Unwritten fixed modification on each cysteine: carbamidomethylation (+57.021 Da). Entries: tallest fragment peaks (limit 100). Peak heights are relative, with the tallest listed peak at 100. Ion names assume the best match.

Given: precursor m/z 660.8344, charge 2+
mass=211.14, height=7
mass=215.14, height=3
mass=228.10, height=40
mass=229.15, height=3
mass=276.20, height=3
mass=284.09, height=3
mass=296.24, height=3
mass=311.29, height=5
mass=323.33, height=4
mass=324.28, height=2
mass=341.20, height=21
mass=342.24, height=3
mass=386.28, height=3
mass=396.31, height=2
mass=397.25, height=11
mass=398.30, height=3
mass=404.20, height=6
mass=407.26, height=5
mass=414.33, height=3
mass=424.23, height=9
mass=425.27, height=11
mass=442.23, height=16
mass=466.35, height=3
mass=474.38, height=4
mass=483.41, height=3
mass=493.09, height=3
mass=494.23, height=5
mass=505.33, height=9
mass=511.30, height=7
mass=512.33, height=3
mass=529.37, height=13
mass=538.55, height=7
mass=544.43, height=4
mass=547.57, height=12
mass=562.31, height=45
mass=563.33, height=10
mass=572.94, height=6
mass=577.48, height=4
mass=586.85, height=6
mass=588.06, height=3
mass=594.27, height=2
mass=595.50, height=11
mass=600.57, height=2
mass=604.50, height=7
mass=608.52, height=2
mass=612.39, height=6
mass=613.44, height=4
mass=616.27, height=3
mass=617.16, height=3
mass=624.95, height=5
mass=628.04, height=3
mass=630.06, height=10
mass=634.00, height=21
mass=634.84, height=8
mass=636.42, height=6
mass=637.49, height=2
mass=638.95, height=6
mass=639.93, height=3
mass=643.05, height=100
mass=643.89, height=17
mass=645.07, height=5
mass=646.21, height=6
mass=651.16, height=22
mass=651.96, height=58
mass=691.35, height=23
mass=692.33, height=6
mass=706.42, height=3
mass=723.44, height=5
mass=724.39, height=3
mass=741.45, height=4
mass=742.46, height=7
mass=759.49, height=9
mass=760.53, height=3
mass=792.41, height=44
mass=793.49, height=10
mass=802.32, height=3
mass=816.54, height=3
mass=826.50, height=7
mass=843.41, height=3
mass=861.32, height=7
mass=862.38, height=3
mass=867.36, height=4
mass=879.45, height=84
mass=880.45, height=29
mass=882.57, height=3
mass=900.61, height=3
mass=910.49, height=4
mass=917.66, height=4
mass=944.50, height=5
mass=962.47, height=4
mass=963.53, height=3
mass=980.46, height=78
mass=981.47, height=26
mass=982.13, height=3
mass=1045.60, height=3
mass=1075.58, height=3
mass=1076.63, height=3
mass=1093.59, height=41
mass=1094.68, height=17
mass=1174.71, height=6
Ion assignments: y8 879.45 | y9 980.46 | prec-H2O++ 651.96 | y5 562.31 | y7 792.41 | y10 1093.59 | b2 228.10 | y8 iso1 880.45 | y9 iso1 981.47 | y6 691.35 | b3 341.20 | y10 iso1 1094.68 | b4 442.23 | b5 529.37 | y10++ 547.57 | b4-NH3 425.27 | y11-H2O++ 595.50 | y7 iso1 793.49 | y5 iso1 563.33 | b4-H2O 424.23 | b7 759.49 | y4 505.33 | b2-NH3 211.14 | b5-H2O 511.30 | b7-NH3 742.46 | y6 iso1 692.33 | y3 404.20 | b11 1174.71 | b6-H2O 612.39 | b3-H2O 323.33 | y9-H2O 962.47 | b7-H2O 741.45 | y2 276.20 | b10 1045.60 | b7 iso1 760.53 | b8 816.54 | y10-H2O 1075.58 | a4 414.33 | y3-H2O 386.28
Peptide call: LNLTSTEGTQEK
Match probability: 0.99
Error: -2.0 ppm
Intensity explained: 64%
Cleavages seen: 10 of 11
Protein's organism: Trypanosoma brucei
Neutral mass: 1319.654 Da
Order not fixed by the main ion series: L1-N2

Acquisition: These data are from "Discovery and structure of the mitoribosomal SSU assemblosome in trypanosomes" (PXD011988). Origin (species): Trypanosoma brucei brucei TREU927. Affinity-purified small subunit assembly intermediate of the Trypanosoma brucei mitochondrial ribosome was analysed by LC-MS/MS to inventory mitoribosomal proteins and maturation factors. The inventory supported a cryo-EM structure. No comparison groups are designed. The sample: strain: TREU927; material: affinity-purified mitoribosomal small subunit assembly intermediate. Proteins were cut into peptides with trypsin. Measured on LTQ Orbitrap Elite. Fragment tolerance: 0.5 m/z.